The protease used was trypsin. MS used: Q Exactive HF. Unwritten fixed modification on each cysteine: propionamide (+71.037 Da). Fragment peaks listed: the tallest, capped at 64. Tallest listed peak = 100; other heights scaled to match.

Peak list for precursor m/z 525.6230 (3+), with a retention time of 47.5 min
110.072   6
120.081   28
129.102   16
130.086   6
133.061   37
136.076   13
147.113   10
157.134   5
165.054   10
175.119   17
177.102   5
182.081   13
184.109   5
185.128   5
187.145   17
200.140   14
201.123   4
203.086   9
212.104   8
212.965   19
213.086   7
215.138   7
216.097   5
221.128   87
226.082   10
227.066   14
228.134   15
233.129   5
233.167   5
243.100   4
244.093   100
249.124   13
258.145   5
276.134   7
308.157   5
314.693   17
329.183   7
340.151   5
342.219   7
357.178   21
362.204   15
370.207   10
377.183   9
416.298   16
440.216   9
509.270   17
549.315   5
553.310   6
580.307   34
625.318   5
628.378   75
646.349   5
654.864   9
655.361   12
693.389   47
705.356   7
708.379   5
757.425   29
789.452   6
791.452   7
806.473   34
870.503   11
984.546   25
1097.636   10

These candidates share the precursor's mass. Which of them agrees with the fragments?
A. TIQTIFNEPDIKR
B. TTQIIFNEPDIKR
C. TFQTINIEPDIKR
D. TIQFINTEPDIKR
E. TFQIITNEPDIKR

Selected: C, TFQTINIEPDIKR. The b and y ion matches total 6 for A, 5 for B, 12 for C, 6 for D and 7 for E.

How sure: confident
Assigned peaks: 221.128 is a_2; 628.378 is y_5; 757.425 is y_6; 120.081 is immonium F; 984.546 is y_8; 314.693 is y_5++; 175.119 is y_1; 416.298 is y_3; 200.140 is y_3-NH3++; 249.124 is b_2; 655.361 is y_11-NH3++; 870.503 is y_7; 370.207 is y_6-H2O++; 1097.636 is y_9; 377.183 is b_3; 654.864 is y_11-H2O++; 329.183 is internal TIN; 705.356 is b_6; 549.315 is y_9++
Probably co-isolated: DQILAFSQK, charge 2, m/z 525.28; its peaks: 147.113 is y_1; 244.093 is b_2; 357.178 is b_3; 362.204 is y_3; 509.270 is y_4; 580.307 is y_5; 693.389 is y_6; 806.473 is y_7